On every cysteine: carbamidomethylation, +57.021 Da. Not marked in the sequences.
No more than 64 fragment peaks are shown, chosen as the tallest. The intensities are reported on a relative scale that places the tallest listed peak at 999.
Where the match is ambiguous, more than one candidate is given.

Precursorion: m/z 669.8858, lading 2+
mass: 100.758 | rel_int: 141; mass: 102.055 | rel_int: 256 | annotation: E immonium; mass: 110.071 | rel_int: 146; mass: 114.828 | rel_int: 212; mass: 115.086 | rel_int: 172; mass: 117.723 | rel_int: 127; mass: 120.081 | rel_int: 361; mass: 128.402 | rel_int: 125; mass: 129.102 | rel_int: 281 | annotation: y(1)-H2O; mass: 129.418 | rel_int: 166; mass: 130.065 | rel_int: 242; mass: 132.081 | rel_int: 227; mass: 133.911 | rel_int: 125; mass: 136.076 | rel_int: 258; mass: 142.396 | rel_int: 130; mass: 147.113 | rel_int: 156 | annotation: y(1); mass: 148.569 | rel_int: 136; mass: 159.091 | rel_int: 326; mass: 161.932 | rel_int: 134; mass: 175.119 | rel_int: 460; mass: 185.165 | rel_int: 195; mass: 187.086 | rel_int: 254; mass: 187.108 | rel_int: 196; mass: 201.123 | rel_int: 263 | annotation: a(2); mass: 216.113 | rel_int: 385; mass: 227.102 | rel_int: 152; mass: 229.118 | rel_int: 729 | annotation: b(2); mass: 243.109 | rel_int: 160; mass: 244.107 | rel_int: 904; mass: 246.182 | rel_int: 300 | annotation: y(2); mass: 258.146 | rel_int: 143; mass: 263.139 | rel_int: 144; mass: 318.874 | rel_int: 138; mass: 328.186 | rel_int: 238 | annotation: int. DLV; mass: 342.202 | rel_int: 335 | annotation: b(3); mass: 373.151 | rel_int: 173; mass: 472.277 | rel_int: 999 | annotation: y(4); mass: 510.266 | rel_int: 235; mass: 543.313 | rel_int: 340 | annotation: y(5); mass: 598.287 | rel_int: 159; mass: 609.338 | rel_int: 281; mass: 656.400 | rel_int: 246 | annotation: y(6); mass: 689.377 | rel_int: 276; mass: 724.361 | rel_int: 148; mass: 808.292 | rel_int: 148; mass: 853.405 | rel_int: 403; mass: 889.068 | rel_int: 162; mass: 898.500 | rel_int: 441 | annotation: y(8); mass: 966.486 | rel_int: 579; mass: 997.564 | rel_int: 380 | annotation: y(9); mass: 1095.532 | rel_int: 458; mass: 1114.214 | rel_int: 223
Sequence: IDLVNQLAPEVK (firm, 99%)
Modified residues: none
Elemental formula: C60H103N15O19
Monoisotopic mass: 1337.7555 Da
Mass error: +1.2 ppm
Matched intensity: 35%
Backbone bonds with an ion: 8 of 11
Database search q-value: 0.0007
Observed mass: 1337.757 Da
Stretches of unproven order: I1-D2, N5-Q6, P9-E10
Another precursor seems to contribute: GWEIEDVTAYR, 2+, precursor 669.82. Ions: y(1) 175.119, b(2) 244.107, b(3) 373.151, y(4) 510.266, y(5) 609.338, y(6) 724.361, y(7) 853.405, y(8) 966.486, y(9) 1095.532

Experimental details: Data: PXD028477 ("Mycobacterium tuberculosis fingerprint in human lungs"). Species in the dataset: Homo sapiens and Mycobacterium tuberculosis H37Rv. Recorded for this sample: material: exhaled breath condensate; extract: total protein, trypsin digest. Digest: trypsin. Data were collected on Q Exactive HF-X.